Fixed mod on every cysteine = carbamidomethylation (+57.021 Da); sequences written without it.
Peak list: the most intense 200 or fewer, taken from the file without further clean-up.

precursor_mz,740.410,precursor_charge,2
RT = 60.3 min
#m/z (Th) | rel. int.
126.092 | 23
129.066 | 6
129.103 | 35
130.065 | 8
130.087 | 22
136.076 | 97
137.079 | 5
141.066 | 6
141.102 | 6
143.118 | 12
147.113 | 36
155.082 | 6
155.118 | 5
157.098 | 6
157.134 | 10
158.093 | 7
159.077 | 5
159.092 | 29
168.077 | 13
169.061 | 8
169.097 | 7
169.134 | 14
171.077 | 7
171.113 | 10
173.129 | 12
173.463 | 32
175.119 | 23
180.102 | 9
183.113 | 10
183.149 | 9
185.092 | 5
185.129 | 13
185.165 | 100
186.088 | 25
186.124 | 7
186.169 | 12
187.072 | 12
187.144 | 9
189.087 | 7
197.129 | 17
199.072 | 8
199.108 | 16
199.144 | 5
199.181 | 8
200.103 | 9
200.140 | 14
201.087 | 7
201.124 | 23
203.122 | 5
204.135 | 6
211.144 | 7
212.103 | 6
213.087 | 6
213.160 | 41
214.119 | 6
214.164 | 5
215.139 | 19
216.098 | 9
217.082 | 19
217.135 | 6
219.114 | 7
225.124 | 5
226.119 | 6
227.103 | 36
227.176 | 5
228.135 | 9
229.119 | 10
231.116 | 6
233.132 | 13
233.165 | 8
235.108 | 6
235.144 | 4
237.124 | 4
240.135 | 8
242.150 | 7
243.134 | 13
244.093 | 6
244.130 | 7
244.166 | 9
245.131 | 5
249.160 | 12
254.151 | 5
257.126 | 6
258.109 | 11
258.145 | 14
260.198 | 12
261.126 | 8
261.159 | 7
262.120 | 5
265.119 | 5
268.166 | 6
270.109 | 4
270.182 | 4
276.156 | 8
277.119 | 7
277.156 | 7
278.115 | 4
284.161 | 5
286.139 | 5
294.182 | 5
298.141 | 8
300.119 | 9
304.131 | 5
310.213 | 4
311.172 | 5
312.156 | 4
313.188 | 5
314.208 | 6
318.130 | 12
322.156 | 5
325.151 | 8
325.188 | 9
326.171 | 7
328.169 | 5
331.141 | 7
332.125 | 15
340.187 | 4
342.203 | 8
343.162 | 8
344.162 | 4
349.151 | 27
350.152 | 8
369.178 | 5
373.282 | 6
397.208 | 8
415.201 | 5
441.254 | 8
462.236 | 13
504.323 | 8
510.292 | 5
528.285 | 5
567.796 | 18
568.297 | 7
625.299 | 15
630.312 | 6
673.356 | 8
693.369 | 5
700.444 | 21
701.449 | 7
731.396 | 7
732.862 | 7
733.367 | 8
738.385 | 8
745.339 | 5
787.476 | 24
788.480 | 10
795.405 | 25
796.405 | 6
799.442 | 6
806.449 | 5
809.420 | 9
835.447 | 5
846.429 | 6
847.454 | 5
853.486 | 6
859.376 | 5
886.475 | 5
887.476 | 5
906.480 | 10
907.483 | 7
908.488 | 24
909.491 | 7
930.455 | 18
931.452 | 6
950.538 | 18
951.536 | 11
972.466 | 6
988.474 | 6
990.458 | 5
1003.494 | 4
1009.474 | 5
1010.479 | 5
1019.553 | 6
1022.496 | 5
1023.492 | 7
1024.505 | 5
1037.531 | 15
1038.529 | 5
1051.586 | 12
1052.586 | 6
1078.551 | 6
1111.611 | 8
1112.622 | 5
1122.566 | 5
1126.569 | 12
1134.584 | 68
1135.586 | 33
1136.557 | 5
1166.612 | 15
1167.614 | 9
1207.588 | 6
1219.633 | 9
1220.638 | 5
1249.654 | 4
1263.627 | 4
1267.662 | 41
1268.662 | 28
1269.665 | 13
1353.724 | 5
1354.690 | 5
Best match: LVTDTYSPVMLIK (confident, 99%)
Mods: none
Calculated monoisotopic mass: 1478.8055 Da
Share of listed intensity explained: 30%
Bond coverage: 10 of 12
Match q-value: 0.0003
Measured neutral mass: 1478.805 Da
Residues the ladder does not order: L1-V2, P8-V9
Fragment matches: 185.165 [a2] | 136.076 [imm(Y)] | 1267.662 [y11] | 213.160 [b2] | 147.113 [y1] | 129.103 [y1-H2O] | 1268.662 [y11 13C] | 787.476 [y7] | 130.087 [y1-NH3] | 700.444 [y6] | 950.538 [y8] | 1166.612 [y10] | 1269.665 [y11 13C2] | 1051.586 [y9] | 260.198 [y2] | 186.169 [a2 13C] | 318.130 [internal-TDT] | 951.536 [y8 13C] | 788.480 [y7 13C] | 300.119 [internal-TDT-H2O] | 1167.614 [y10 13C] | 504.323 [y4] | 441.254 [internal-PVML] | 701.449 [y6 13C] | 1052.586 [y9 13C] | 314.208 [b3] | 373.282 [y3] | 415.201 [internal-SPVM] | 284.161 [internal-SPV] | 214.164 [b2 13C] | 137.079 [imm(Y) 13C] | 328.169 [internal-PVM] | 1249.654 [y11-H2O]

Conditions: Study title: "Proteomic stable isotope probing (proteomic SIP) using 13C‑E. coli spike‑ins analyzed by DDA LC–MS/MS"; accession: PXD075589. Sample details: organism: mouse gut microbiome with Escherichia coli spike-in; material: feces peptides spiked with E. coli peptides; treatment: 13C-labeled E. coli peptide spike-in; dose: 2 atom% 13C. Proteins were cut into peptides with trypsin. Instrument and fragmentation method: Orbitrap Fusion, HCD.